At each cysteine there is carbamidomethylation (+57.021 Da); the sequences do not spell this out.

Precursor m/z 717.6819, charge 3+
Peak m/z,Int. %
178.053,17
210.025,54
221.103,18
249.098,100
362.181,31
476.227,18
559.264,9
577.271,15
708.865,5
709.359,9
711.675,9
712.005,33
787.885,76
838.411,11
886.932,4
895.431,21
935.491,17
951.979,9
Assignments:
mz,ion
838.411,y15²⁺
895.431,y16²⁺
951.979,y17²⁺
249.098,b2
362.181,b3
476.227,b4
577.271,b5
787.885,b14²⁺
886.932,y16-NH3²⁺
559.264,b5-H2O
221.103,a2
711.675,p-H2O³⁺
712.005,p-NH3³⁺
Potential peptides:
  [-17.0265]-QHLNTPSEEGQTLRDSVEK, strong, 90%
Share of listed intensity explained: 78%
Bond coverage: 5 of 18
Protein match: Putative Fis-like DNA-binding protein (PP_4821, Q88DK4)
Protein positions: 23-41
Neutral mass: 2150.024 Da

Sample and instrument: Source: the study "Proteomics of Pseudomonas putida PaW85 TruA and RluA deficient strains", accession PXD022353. Sample from Pseudomonas putida KT2440. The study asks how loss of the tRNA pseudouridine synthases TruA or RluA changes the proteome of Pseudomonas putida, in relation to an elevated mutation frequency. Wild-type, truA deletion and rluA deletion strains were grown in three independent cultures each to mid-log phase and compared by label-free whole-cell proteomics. Conditions of this sample: strain: PaW85 (KT2440 isogenic); material: whole cells; genotype: truA deletion; medium: M9 glucose + casamino acids; time: mid-log phase. Protease for the digest: trypsin. The mass spectrometer was LTQ Orbitrap XL.